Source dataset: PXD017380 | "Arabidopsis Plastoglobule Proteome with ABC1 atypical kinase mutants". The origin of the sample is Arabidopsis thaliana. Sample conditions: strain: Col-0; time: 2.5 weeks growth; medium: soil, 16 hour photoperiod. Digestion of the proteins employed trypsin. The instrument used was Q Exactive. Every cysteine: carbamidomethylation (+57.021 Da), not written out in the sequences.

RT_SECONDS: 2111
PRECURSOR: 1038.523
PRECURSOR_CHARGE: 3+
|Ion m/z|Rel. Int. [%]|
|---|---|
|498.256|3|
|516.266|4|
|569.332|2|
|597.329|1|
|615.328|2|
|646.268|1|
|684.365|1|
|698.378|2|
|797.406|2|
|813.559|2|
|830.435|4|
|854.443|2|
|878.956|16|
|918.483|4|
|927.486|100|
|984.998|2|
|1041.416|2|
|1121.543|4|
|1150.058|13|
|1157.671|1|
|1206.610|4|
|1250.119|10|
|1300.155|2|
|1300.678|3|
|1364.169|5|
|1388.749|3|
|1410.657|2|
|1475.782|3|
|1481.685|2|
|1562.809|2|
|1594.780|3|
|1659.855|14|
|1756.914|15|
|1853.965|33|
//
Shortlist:
1) SSLVEVSIGGESDPPPSSSGSGGDDKQIALLK (90%)
Modified residues: none | Chemical formula: C131H217N35O52 | Calculated monoisotopic mass: 3112.5412 Da | Explained intensity: 91% | Bonds covered: 15 of 31 | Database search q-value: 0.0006 | Neutral mass: 3112.547 Da | Order not shown by the fragments: S1-V4, G10-S12, S19-S21, G22-D25, K26-K32
Assigned peaks: b5-H2O (498.256), b5 (516.266), b6-H2O (597.329), b6 (615.328), b7-H2O (684.365), y7 (813.559), y17++ (830.435), y18++ (878.956), y19-H2O++ (918.483), y19++ (927.486), y20++ (984.998), y23++ (1121.543), y24++ (1150.058), y11 (1157.671), y25++ (1206.610), y26++ (1250.119), y28++ (1364.169), y14 (1388.749), y15 (1475.782), y16 (1562.809), y17 (1659.855), y18 (1756.914), y19 (1853.965)